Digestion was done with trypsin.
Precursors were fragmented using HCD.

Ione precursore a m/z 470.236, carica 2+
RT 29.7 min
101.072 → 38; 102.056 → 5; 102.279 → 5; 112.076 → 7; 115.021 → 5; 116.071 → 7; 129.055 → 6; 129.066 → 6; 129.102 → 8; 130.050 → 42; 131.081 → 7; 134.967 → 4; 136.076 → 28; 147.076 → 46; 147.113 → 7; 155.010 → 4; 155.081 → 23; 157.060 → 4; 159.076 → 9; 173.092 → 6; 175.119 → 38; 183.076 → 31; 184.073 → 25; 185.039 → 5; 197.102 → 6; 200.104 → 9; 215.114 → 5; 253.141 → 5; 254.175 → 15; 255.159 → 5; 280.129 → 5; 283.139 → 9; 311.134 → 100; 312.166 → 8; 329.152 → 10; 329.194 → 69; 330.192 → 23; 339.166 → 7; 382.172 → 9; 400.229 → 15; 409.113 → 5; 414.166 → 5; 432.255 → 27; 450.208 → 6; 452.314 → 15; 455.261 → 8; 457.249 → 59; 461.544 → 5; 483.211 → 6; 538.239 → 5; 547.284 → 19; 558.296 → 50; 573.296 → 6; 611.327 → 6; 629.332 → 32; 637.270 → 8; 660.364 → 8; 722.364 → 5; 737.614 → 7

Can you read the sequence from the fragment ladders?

Precursor neutral mass is 938.457 Da (m/z 470.236, charge state 2+).

y ladder, read from the C-terminal end, beginning with water plus a proton (19.018):
y1 175.119: +156.101 = R
y3 329.194: +154.075 = a mass that would fit G + P
y4 400.229: +71.035 = A
y5 457.249: +57.020 = G
y6 558.296: +101.047 = T
y7 629.332: +71.036 = A
Beyond the last y ion, up to the whole peptide (MH+): 310.13 = a mass that would fit F + Y

Take a proton (1.007) as the start and read the b series from the N-terminus:
b 183.076: +182.069 = a gap, not read here
b 311.134: +128.058 = Q
b 382.172: +71.038 = A
b 483.211: +101.039 = T

Reading, N- to C-terminus: {182.069}QATGA{154.075}R (unresolved stretches are given as masses).

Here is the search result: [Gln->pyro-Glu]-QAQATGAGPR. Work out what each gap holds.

- [Gln->pyro-Glu]-QA: calculated 182.069, observed 182.069
- GP: calculated 154.074, observed 154.075
Its calculated mass is 938.457 Da, and the precursor gives 938.457.

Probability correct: 0.99
Fragment ions: 101.072: imm. Q, 129.066: GA internal, 131.081: TG-CO internal, 155.081: a2, 159.076: TG internal, 173.092: AT internal, 175.119: y1, 183.076: b2, 200.104: AQ internal, 283.139: a3, 311.134: b3, 312.166: y3-NH3, 329.194: y3, 382.172: b4, 400.229: y4, 457.249: y5, 483.211: b5, 558.296: y6, 611.327: y7-H2O, 629.332: y7